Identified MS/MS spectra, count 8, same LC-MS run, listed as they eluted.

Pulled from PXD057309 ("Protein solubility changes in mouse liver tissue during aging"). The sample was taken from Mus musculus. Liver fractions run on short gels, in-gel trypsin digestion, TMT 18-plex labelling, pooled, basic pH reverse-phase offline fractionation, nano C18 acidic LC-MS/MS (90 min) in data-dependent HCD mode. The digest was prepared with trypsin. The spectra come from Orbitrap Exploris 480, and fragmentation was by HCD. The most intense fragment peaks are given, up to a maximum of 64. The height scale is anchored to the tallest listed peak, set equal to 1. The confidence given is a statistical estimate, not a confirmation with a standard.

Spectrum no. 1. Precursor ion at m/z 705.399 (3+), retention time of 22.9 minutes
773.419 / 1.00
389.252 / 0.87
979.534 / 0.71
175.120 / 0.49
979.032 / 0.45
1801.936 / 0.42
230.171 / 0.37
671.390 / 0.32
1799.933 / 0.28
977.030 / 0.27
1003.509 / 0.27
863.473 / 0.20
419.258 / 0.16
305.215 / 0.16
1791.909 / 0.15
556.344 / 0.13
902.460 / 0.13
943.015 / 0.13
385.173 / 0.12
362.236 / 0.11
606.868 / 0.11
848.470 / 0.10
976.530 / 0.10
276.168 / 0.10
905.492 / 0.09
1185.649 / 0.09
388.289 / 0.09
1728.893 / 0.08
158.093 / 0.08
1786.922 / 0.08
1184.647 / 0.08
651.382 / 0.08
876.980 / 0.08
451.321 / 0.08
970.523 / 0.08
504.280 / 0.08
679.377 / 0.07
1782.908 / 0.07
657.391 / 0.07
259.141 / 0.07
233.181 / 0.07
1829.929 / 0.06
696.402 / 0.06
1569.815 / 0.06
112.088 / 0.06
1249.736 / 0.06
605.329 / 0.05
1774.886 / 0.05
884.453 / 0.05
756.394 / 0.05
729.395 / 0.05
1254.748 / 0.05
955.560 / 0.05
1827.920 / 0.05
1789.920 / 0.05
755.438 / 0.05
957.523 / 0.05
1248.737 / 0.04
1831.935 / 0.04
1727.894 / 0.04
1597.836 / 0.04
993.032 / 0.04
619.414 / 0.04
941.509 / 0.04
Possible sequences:
#1 (+304.21)-GGPYK(+304.21)TEPATDLTR | 99%
Backbone bonds with an ion: 11 of 13; Protein: Lanosterol synthase (Lss, Q8BLN5); Protein positions: 11-24; Measured neutral mass: 2113.175 Da
Fragment annotation:
773.419 / 1.00 <y7>
389.252 / 0.87 <y3>
979.534 / 0.71 <?>
175.120 / 0.49 <y1>
979.032 / 0.45 <?>
1801.936 / 0.42 <?>
230.171 / 0.37 <?>
671.390 / 0.32 <b7++>
1799.933 / 0.28 <?>
977.030 / 0.27 <?>
1003.509 / 0.27 <y9>
863.473 / 0.20 <b11++>
419.258 / 0.16 <b2>
305.215 / 0.16 <cleaved tag>
1791.909 / 0.15 <?>
556.344 / 0.13 <b5++>
902.460 / 0.13 <y8>
943.015 / 0.13 <?>
385.173 / 0.12 <internal-PATD>
362.236 / 0.11 <b1>
606.868 / 0.11 <b6++>
848.470 / 0.10 <y12++>
976.530 / 0.10 <?>
276.168 / 0.10 <y2>
905.492 / 0.09 <?>
1185.649 / 0.09 <?>
388.289 / 0.09 <?>
1728.893 / 0.08 <?>
158.093 / 0.08 <y1-NH3>
1786.922 / 0.08 <?>
1184.647 / 0.08 <?>
651.382 / 0.08 <a4>
876.980 / 0.08 <y13++>
451.321 / 0.08 <?>
970.523 / 0.08 <?>
504.280 / 0.08 <y4>
679.377 / 0.07 <b4>
1782.908 / 0.07 <?>
657.391 / 0.07 <?>
259.141 / 0.07 <y2-NH3>
233.181 / 0.07 <?>
1829.929 / 0.06 <?>
696.402 / 0.06 <?>
1569.815 / 0.06 <?>
112.088 / 0.06 <imm R-NH3>
1249.736 / 0.06 <?>
605.329 / 0.05 <y5>
1774.886 / 0.05 <?>
884.453 / 0.05 <y8-H2O>
756.394 / 0.05 <y7-NH3>
729.395 / 0.05 <?>
1254.748 / 0.05 <?>
955.560 / 0.05 <?>
1827.920 / 0.05 <?>
1789.920 / 0.05 <?>
755.438 / 0.05 <b9++>
957.523 / 0.05 <?>
1248.737 / 0.04 <?>
1831.935 / 0.04 <?>
1727.894 / 0.04 <?>
1597.836 / 0.04 <?>
993.032 / 0.04 <?>
619.414 / 0.04 <?>
941.509 / 0.04 <?>

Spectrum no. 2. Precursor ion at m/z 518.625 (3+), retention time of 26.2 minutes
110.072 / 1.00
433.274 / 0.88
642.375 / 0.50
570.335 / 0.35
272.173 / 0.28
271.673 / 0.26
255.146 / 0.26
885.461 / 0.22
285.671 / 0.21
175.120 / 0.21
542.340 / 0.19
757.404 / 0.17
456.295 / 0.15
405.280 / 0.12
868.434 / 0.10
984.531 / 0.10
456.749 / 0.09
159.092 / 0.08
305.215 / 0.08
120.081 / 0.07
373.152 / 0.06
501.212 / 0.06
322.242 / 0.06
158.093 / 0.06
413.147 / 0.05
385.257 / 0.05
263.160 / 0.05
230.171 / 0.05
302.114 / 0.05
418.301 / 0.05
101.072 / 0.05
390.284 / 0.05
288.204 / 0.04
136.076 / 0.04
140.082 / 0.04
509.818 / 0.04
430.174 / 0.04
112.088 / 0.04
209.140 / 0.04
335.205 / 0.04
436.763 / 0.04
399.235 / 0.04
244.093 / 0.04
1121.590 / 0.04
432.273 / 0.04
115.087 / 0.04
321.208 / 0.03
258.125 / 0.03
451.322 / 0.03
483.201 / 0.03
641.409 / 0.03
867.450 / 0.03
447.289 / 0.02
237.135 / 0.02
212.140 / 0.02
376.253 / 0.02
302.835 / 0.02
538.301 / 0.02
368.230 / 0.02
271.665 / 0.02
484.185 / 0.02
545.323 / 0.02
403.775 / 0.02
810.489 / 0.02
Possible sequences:
#1 (+304.21)-QHVQDWAIPR | 99%
Backbone bonds with an ion: 9 of 9; Protein: L-gulonolactone oxidase (Gulo, P58710); Protein positions: 304-313; Measured neutral mass: 1552.853 Da
Fragment annotation:
110.072 / 1.00 <imm H>
433.274 / 0.88 <b1>
642.375 / 0.50 <y5>
570.335 / 0.35 <b2>
272.173 / 0.28 <y2>
271.673 / 0.26 <?>
255.146 / 0.26 <y2-NH3>
885.461 / 0.22 <y7>
285.671 / 0.21 <b2++>
175.120 / 0.21 <y1>
542.340 / 0.19 <a2>
757.404 / 0.17 <y6>
456.295 / 0.15 <y4>
405.280 / 0.12 <a1>
868.434 / 0.10 <y7-NH3>
984.531 / 0.10 <y8>
456.749 / 0.09 <b5++>
159.092 / 0.08 <imm W>
305.215 / 0.08 <cleaved tag>
120.081 / 0.07 <?>
373.152 / 0.06 <internal-DWA>
501.212 / 0.06 <internal-QDWA>
322.242 / 0.06 <?>
158.093 / 0.06 <y1-NH3>
413.147 / 0.05 <?>
385.257 / 0.05 <y3>
263.160 / 0.05 <?>
230.171 / 0.05 <?>
302.114 / 0.05 <internal-DW>
418.301 / 0.05 <?>
101.072 / 0.05 <imm Q>
390.284 / 0.05 <?>
288.204 / 0.04 <?>
136.076 / 0.04 <?>
140.082 / 0.04 <?>
509.818 / 0.04 <?>
430.174 / 0.04 <internal-QDW>
112.088 / 0.04 <imm R-NH3>
209.140 / 0.04 <internal-HV-CO>
335.205 / 0.04 <b3++>
436.763 / 0.04 <?>
399.235 / 0.04 <b4++>
244.093 / 0.04 <internal-QD>
1121.590 / 0.04 <y9>
432.273 / 0.04 <?>
115.087 / 0.04 <?>
321.208 / 0.03 <?>
258.125 / 0.03 <internal-WA>
451.322 / 0.03 <?>
483.201 / 0.03 <?>
641.409 / 0.03 <a3>
867.450 / 0.03 <y7-H2O>
447.289 / 0.02 <?>
237.135 / 0.02 <internal-HV>
212.140 / 0.02 <?>
376.253 / 0.02 <?>
302.835 / 0.02 <?>
538.301 / 0.02 <?>
368.230 / 0.02 <y3-NH3>
271.665 / 0.02 <?>
484.185 / 0.02 <?>
545.323 / 0.02 <?>
403.775 / 0.02 <?>
810.489 / 0.02 <?>

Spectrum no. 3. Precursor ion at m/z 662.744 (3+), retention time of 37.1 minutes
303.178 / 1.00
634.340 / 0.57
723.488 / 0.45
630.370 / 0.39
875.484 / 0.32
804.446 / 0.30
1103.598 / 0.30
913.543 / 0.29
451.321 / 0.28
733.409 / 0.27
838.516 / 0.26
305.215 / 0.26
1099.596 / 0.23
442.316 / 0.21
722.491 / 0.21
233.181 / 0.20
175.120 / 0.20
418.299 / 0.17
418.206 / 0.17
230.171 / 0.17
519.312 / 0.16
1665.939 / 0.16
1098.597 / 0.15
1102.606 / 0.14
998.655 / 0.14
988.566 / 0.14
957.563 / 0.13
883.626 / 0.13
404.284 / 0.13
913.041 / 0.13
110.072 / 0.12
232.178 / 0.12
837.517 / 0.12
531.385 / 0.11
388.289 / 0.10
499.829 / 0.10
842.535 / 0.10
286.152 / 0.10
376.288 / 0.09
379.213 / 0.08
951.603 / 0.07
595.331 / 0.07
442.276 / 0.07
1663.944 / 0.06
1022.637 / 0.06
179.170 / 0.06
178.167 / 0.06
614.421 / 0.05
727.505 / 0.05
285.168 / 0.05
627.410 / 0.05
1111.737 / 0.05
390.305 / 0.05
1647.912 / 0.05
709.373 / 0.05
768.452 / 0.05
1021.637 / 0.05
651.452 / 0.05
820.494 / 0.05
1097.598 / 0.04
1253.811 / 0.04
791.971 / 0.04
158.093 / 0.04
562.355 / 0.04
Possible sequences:
#1 (+304.21)-VDDVAALDK(+304.21)K(+304.21) | 99%
Backbone bonds with an ion: 9 of 9; Protein: Glycogen phosphorylase, liver form (Pygl, Q9ET01); Protein positions: 716-725; Measured neutral mass: 1985.210 Da
Fragment annotation:
303.178 / 1.00 <?>
634.340 / 0.57 <b3>
723.488 / 0.45 <?>
630.370 / 0.39 <?>
875.484 / 0.32 <b6>
804.446 / 0.30 <b5>
1103.598 / 0.30 <b8>
913.543 / 0.29 <?>
451.321 / 0.28 <y1>
733.409 / 0.27 <b4>
838.516 / 0.26 <?>
305.215 / 0.26 <cleaved tag>
1099.596 / 0.23 <?>
442.316 / 0.21 <y2++>
722.491 / 0.21 <?>
233.181 / 0.20 <?>
175.120 / 0.20 <?>
418.299 / 0.17 <?>
418.206 / 0.17 <?>
230.171 / 0.17 <?>
519.312 / 0.16 <b2>
1665.939 / 0.16 <?>
1098.597 / 0.15 <?>
1102.606 / 0.14 <?>
998.655 / 0.14 <y3>
988.566 / 0.14 <b7>
957.563 / 0.13 <?>
883.626 / 0.13 <y2>
404.284 / 0.13 <b1>
913.041 / 0.13 <?>
110.072 / 0.12 <?>
232.178 / 0.12 <?>
837.517 / 0.12 <?>
531.385 / 0.11 <?>
388.289 / 0.10 <?>
499.829 / 0.10 <y3++>
842.535 / 0.10 <?>
286.152 / 0.10 <?>
376.288 / 0.09 <a1>
379.213 / 0.08 <?>
951.603 / 0.07 <?>
595.331 / 0.07 <?>
442.276 / 0.07 <?>
1663.944 / 0.06 <?>
1022.637 / 0.06 <?>
179.170 / 0.06 <?>
178.167 / 0.06 <?>
614.421 / 0.05 <?>
727.505 / 0.05 <?>
285.168 / 0.05 <?>
627.410 / 0.05 <y6++>
1111.737 / 0.05 <y4>
390.305 / 0.05 <?>
1647.912 / 0.05 <?>
709.373 / 0.05 <?>
768.452 / 0.05 <b9++>
1021.637 / 0.05 <?>
651.452 / 0.05 <?>
820.494 / 0.05 <?>
1097.598 / 0.04 <?>
1253.811 / 0.04 <y6>
791.971 / 0.04 <y9++>
158.093 / 0.04 <?>
562.355 / 0.04 <?>

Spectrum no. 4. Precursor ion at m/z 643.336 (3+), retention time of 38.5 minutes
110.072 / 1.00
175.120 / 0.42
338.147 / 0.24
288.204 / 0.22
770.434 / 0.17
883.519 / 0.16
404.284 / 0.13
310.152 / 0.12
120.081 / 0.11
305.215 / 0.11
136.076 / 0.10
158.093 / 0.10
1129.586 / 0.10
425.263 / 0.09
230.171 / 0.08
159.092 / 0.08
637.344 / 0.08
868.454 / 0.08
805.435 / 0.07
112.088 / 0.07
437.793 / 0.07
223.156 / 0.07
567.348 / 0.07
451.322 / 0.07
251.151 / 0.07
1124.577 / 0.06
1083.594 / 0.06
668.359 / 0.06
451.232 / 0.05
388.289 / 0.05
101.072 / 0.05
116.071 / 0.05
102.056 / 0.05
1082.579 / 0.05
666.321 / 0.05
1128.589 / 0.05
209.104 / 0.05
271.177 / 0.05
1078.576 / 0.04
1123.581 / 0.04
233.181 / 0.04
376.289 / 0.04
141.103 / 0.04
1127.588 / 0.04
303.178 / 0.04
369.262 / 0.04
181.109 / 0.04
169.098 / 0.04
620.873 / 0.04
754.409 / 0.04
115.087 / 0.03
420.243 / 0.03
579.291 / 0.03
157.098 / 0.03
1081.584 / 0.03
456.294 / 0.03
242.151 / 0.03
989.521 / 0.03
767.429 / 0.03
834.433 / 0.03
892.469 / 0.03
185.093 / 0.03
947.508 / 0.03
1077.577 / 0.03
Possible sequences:
#1 (+304.21)-VYWDAPSPAPDHIR | 90%
Backbone bonds with an ion: 10 of 13; Protein: Ferric-chelate reductase 1 (FRRS1, Q8K385); Protein positions: 128-141; Measured neutral mass: 1926.986 Da
Fragment annotation:
110.072 / 1.00 <imm H>
175.120 / 0.42 <y1>
338.147 / 0.24 <?>
288.204 / 0.22 <y2>
770.434 / 0.17 <?>
883.519 / 0.16 <?>
404.284 / 0.13 <b1>
310.152 / 0.12 <?>
120.081 / 0.11 <?>
305.215 / 0.11 <cleaved tag>
136.076 / 0.10 <imm Y>
158.093 / 0.10 <y1-NH3>
1129.586 / 0.10 <?>
425.263 / 0.09 <y3>
230.171 / 0.08 <?>
159.092 / 0.08 <imm W>
637.344 / 0.08 <y5>
868.454 / 0.08 <b4>
805.435 / 0.07 <y7>
112.088 / 0.07 <imm R-NH3>
437.793 / 0.07 <?>
223.156 / 0.07 <internal-HI-CO>
567.348 / 0.07 <b2>
451.322 / 0.07 <?>
251.151 / 0.07 <internal-HI>
1124.577 / 0.06 <?>
1083.594 / 0.06 <?>
668.359 / 0.06 <?>
451.232 / 0.05 <?>
388.289 / 0.05 <?>
101.072 / 0.05 <?>
116.071 / 0.05 <?>
102.056 / 0.05 <?>
1082.579 / 0.05 <?>
666.321 / 0.05 <?>
1128.589 / 0.05 <?>
209.104 / 0.05 <?>
271.177 / 0.05 <y2-NH3>
1078.576 / 0.04 <?>
1123.581 / 0.04 <b7>
233.181 / 0.04 <?>
376.289 / 0.04 <a1>
141.103 / 0.04 <internal-AP-CO>
1127.588 / 0.04 <?>
303.178 / 0.04 <?>
369.262 / 0.04 <?>
181.109 / 0.04 <?>
169.098 / 0.04 <internal-AP>
620.873 / 0.04 <?>
754.409 / 0.04 <?>
115.087 / 0.03 <?>
420.243 / 0.03 <?>
579.291 / 0.03 <y11-H2O++>
157.098 / 0.03 <internal-PS-CO>
1081.584 / 0.03 <?>
456.294 / 0.03 <?>
242.151 / 0.03 <?>
989.521 / 0.03 <y9>
767.429 / 0.03 <?>
834.433 / 0.03 <?>
892.469 / 0.03 <y8>
185.093 / 0.03 <internal-PS>
947.508 / 0.03 <?>
1077.577 / 0.03 <?>

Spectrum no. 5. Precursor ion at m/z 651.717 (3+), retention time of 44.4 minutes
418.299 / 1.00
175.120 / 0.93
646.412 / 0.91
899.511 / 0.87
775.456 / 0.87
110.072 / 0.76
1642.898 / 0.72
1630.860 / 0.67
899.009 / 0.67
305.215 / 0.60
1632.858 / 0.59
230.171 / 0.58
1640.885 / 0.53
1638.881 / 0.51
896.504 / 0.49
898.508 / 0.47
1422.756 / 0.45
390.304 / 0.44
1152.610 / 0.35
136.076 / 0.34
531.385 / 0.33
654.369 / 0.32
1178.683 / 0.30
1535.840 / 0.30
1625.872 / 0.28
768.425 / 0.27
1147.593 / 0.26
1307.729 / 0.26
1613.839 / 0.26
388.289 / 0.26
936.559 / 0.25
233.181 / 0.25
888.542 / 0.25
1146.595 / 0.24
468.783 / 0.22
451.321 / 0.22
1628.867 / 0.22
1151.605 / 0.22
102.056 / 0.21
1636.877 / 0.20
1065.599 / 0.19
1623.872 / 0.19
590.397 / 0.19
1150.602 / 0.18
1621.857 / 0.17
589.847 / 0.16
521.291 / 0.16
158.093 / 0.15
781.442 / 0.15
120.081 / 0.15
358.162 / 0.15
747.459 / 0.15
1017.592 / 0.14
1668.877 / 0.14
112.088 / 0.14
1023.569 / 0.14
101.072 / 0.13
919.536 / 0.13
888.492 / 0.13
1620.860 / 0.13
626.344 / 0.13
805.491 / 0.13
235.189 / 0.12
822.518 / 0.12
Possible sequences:
#1 (+304.21)-LIDELENSQK(+304.21)R | 99%
Backbone bonds with an ion: 8 of 10; Protein: Kinesin-like protein KIF21A (Kif21a, Q9QXL2); Protein positions: 662-672; Measured neutral mass: 1952.129 Da
Fragment annotation:
418.299 / 1.00 <b1>
175.120 / 0.93 <y1>
646.412 / 0.91 <b3>
899.511 / 0.87 <?>
775.456 / 0.87 <b4>
110.072 / 0.76 <?>
1642.898 / 0.72 <?>
1630.860 / 0.67 <?>
899.009 / 0.67 <?>
305.215 / 0.60 <cleaved tag>
1632.858 / 0.59 <?>
230.171 / 0.58 <?>
1640.885 / 0.53 <?>
1638.881 / 0.51 <?>
896.504 / 0.49 <?>
898.508 / 0.47 <?>
1422.756 / 0.45 <y9>
390.304 / 0.44 <a1>
1152.610 / 0.35 <?>
136.076 / 0.34 <?>
531.385 / 0.33 <b2>
654.369 / 0.32 <y8++>
1178.683 / 0.30 <y7>
1535.840 / 0.30 <y10>
1625.872 / 0.28 <?>
768.425 / 0.27 <y10++>
1147.593 / 0.26 <?>
1307.729 / 0.26 <y8>
1613.839 / 0.26 <?>
388.289 / 0.26 <?>
936.559 / 0.25 <y5>
233.181 / 0.25 <?>
888.542 / 0.25 <b5>
1146.595 / 0.24 <?>
468.783 / 0.22 <y5++>
451.321 / 0.22 <?>
1628.867 / 0.22 <?>
1151.605 / 0.22 <?>
102.056 / 0.21 <imm E>
1636.877 / 0.20 <?>
1065.599 / 0.19 <y6>
1623.872 / 0.19 <?>
590.397 / 0.19 <y2-NH3>
1150.602 / 0.18 <?>
1621.857 / 0.17 <?>
589.847 / 0.16 <y7++>
521.291 / 0.16 <?>
158.093 / 0.15 <y1-NH3>
781.442 / 0.15 <?>
120.081 / 0.15 <?>
358.162 / 0.15 <internal-IDE>
747.459 / 0.15 <a4>
1017.592 / 0.14 <b6>
1668.877 / 0.14 <?>
112.088 / 0.14 <imm R-NH3>
1023.569 / 0.14 <?>
101.072 / 0.13 <imm Q>
919.536 / 0.13 <y5-NH3>
888.492 / 0.13 <?>
1620.860 / 0.13 <?>
626.344 / 0.13 <?>
805.491 / 0.13 <y4-NH3>
235.189 / 0.12 <?>
822.518 / 0.12 <y4>

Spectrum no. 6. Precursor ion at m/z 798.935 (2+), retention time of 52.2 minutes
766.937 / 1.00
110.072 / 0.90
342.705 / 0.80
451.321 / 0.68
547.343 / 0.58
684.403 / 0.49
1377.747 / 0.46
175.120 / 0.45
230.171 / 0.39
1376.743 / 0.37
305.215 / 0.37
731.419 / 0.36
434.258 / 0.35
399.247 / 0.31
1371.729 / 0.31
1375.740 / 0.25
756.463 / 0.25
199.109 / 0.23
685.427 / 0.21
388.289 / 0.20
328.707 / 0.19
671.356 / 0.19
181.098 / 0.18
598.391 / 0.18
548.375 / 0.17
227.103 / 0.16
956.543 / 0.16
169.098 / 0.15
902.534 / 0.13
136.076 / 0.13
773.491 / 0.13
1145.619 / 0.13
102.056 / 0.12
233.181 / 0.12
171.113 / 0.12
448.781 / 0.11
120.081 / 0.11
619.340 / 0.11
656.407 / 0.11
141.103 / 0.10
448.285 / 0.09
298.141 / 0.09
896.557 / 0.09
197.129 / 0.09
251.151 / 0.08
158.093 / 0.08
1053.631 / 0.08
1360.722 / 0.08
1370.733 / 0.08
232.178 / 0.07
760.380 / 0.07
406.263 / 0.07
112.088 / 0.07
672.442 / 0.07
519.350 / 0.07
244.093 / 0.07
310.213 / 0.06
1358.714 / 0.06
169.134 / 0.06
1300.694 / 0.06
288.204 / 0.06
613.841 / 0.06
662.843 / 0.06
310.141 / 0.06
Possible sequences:
#1 (+304.21)-M(+15.99)NEETASLLLR | 90%
Backbone bonds with an ion: 6 of 10; Measured neutral mass: 1595.855 Da
Fragment annotation:
766.937 / 1.00 <precursor-CH4SO++>
110.072 / 0.90 <?>
342.705 / 0.80 <?>
451.321 / 0.68 <?>
547.343 / 0.58 <?>
684.403 / 0.49 <?>
1377.747 / 0.46 <?>
175.120 / 0.45 <y1>
230.171 / 0.39 <?>
1376.743 / 0.37 <?>
305.215 / 0.37 <cleaved tag>
731.419 / 0.36 <?>
434.258 / 0.35 <?>
399.247 / 0.31 <?>
1371.729 / 0.31 <?>
1375.740 / 0.25 <?>
756.463 / 0.25 <y7-NH3>
199.109 / 0.23 <?>
685.427 / 0.21 <?>
388.289 / 0.20 <?>
328.707 / 0.19 <?>
671.356 / 0.19 <?>
181.098 / 0.18 <?>
598.391 / 0.18 <?>
548.375 / 0.17 <?>
227.103 / 0.16 <?>
956.543 / 0.16 <?>
169.098 / 0.15 <?>
902.534 / 0.13 <y8>
136.076 / 0.13 <?>
773.491 / 0.13 <y7>
1145.619 / 0.13 <y10>
102.056 / 0.12 <imm E>
233.181 / 0.12 <?>
171.113 / 0.12 <?>
448.781 / 0.11 <?>
120.081 / 0.11 <?>
619.340 / 0.11 <?>
656.407 / 0.11 <?>
141.103 / 0.10 <?>
448.285 / 0.09 <?>
298.141 / 0.09 <?>
896.557 / 0.09 <?>
197.129 / 0.09 <?>
251.151 / 0.08 <?>
158.093 / 0.08 <y1-NH3>
1053.631 / 0.08 <?>
1360.722 / 0.08 <?>
1370.733 / 0.08 <?>
232.178 / 0.07 <?>
760.380 / 0.07 <b4-CH4SO>
406.263 / 0.07 <?>
112.088 / 0.07 <imm R-NH3>
672.442 / 0.07 <y6>
519.350 / 0.07 <?>
244.093 / 0.07 <?>
310.213 / 0.06 <?>
1358.714 / 0.06 <?>
169.134 / 0.06 <?>
1300.694 / 0.06 <?>
288.204 / 0.06 <y2>
613.841 / 0.06 <?>
662.843 / 0.06 <?>
310.141 / 0.06 <?>
Probably co-isolated: (+304.21)-EIHLVSNEDPTVASFK(+304.21)/3 at m/z 798.78, with y1 451.32, b2 547.34, y2 598.39, b3 684.40, y3 685.43, b5 896.56, y7 1053.63

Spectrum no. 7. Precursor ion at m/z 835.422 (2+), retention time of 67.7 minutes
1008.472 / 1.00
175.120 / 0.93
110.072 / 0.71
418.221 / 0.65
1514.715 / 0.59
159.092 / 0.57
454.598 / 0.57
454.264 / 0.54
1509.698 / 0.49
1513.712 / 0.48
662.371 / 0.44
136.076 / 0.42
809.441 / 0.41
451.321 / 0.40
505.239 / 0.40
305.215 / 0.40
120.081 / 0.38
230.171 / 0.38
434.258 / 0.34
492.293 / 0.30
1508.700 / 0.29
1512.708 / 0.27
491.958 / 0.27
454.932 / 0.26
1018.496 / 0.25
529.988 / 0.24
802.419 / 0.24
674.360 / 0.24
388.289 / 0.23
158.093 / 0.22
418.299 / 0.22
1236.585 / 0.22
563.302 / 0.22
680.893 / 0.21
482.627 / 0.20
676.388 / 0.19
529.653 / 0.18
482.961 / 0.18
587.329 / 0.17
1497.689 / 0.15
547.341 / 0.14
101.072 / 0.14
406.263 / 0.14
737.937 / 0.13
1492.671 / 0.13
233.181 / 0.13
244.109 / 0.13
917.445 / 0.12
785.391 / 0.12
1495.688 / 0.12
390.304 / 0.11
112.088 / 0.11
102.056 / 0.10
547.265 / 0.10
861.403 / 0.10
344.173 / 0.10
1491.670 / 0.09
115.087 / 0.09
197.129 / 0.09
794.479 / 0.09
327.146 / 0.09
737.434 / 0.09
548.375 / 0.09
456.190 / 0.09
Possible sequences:
#1 (+304.21)-ELDFWQEGWR | 99%
Backbone bonds with an ion: 7 of 9; Protein: Presequence protease, mitochondrial (Pitrm1, Q8K411); Protein positions: 174-183; Measured neutral mass: 1668.829 Da
Fragment annotation:
1008.472 / 1.00 <y7>
175.120 / 0.93 <y1>
110.072 / 0.71 <?>
418.221 / 0.65 <y3>
1514.715 / 0.59 <?>
159.092 / 0.57 <imm W>
454.598 / 0.57 <?>
454.264 / 0.54 <?>
1509.698 / 0.49 <?>
1513.712 / 0.48 <?>
662.371 / 0.44 <b3>
136.076 / 0.42 <?>
809.441 / 0.41 <b4>
451.321 / 0.40 <?>
505.239 / 0.40 <?>
305.215 / 0.40 <cleaved tag>
120.081 / 0.38 <imm F>
230.171 / 0.38 <?>
434.258 / 0.34 <b1>
492.293 / 0.30 <?>
1508.700 / 0.29 <?>
1512.708 / 0.27 <?>
491.958 / 0.27 <?>
454.932 / 0.26 <?>
1018.496 / 0.25 <?>
529.988 / 0.24 <?>
802.419 / 0.24 <?>
674.360 / 0.24 <?>
388.289 / 0.23 <?>
158.093 / 0.22 <y1-NH3>
418.299 / 0.22 <?>
1236.585 / 0.22 <y9>
563.302 / 0.22 <?>
680.893 / 0.21 <?>
482.627 / 0.20 <?>
676.388 / 0.19 <?>
529.653 / 0.18 <?>
482.961 / 0.18 <?>
587.329 / 0.17 <?>
1497.689 / 0.15 <?>
547.341 / 0.14 <b2>
101.072 / 0.14 <imm Q>
406.263 / 0.14 <a1>
737.937 / 0.13 <?>
1492.671 / 0.13 <?>
233.181 / 0.13 <?>
244.109 / 0.13 <?>
917.445 / 0.12 <?>
785.391 / 0.12 <?>
1495.688 / 0.12 <?>
390.304 / 0.11 <?>
112.088 / 0.11 <imm R-NH3>
102.056 / 0.10 <imm E>
547.265 / 0.10 <y4>
861.403 / 0.10 <y6>
344.173 / 0.10 <y2-NH3>
1491.670 / 0.09 <?>
115.087 / 0.09 <?>
197.129 / 0.09 <?>
794.479 / 0.09 <?>
327.146 / 0.09 <?>
737.434 / 0.09 <?>
548.375 / 0.09 <?>
456.190 / 0.09 <?>

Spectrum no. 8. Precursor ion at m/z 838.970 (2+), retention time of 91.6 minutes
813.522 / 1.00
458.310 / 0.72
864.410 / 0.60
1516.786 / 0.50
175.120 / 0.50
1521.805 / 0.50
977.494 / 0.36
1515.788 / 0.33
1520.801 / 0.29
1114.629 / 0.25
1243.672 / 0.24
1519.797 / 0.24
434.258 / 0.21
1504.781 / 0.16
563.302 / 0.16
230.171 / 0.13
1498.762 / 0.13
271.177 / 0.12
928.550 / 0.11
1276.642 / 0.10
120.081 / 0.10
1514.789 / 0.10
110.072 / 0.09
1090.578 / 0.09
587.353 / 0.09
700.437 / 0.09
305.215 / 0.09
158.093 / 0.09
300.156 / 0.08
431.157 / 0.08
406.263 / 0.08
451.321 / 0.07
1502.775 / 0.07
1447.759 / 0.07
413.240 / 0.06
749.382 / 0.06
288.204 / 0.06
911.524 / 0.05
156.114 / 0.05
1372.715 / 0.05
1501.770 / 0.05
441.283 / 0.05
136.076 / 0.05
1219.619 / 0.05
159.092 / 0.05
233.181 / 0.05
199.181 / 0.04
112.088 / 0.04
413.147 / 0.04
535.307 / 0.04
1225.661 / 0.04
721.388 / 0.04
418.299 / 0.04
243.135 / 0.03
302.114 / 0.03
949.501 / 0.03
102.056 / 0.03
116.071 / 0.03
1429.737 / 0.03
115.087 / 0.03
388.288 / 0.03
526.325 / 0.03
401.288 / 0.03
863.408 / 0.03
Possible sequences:
#1 (+304.21)-EEWDIIEGLIR | 99%
Backbone bonds with an ion: 10 of 10; Protein: 2,4-dienoyl-CoA reductase [(3E)-enoyl-CoA-producing], mitochondrial (Decr1, Q9CQ62); Protein positions: 320-330; Measured neutral mass: 1675.925 Da
Fragment annotation:
813.522 / 1.00 <y7>
458.310 / 0.72 <y4>
864.410 / 0.60 <b4>
1516.786 / 0.50 <?>
175.120 / 0.50 <y1>
1521.805 / 0.50 <?>
977.494 / 0.36 <b5>
1515.788 / 0.33 <?>
1520.801 / 0.29 <?>
1114.629 / 0.25 <y9>
1243.672 / 0.24 <y10>
1519.797 / 0.24 <?>
434.258 / 0.21 <b1>
1504.781 / 0.16 <?>
563.302 / 0.16 <b2>
230.171 / 0.13 <?>
1498.762 / 0.13 <?>
271.177 / 0.12 <y2-NH3>
928.550 / 0.11 <y8>
1276.642 / 0.10 <b8>
120.081 / 0.10 <?>
1514.789 / 0.10 <?>
110.072 / 0.09 <?>
1090.578 / 0.09 <b6>
587.353 / 0.09 <y5>
700.437 / 0.09 <y6>
305.215 / 0.09 <cleaved tag>
158.093 / 0.09 <y1-NH3>
300.156 / 0.08 <internal-IEG>
431.157 / 0.08 <internal-EWD>
406.263 / 0.08 <a1>
451.321 / 0.07 <?>
1502.775 / 0.07 <?>
1447.759 / 0.07 <?>
413.240 / 0.06 <internal-IIEG>
749.382 / 0.06 <b3>
288.204 / 0.06 <y2>
911.524 / 0.05 <y8-NH3>
156.114 / 0.05 <?>
1372.715 / 0.05 <?>
1501.770 / 0.05 <?>
441.283 / 0.05 <y4-NH3>
136.076 / 0.05 <?>
1219.619 / 0.05 <b7>
159.092 / 0.05 <imm W>
233.181 / 0.05 <?>
199.181 / 0.04 <?>
112.088 / 0.04 <imm R-NH3>
413.147 / 0.04 <internal-EWD-H2O>
535.307 / 0.04 <a2>
1225.661 / 0.04 <y10-H2O>
721.388 / 0.04 <a3>
418.299 / 0.04 <?>
243.135 / 0.03 <internal-IE>
302.114 / 0.03 <internal-WD>
949.501 / 0.03 <a5>
102.056 / 0.03 <imm E>
116.071 / 0.03 <?>
1429.737 / 0.03 <?>
115.087 / 0.03 <?>
388.288 / 0.03 <?>
526.325 / 0.03 <?>
401.288 / 0.03 <y3>
863.408 / 0.03 <?>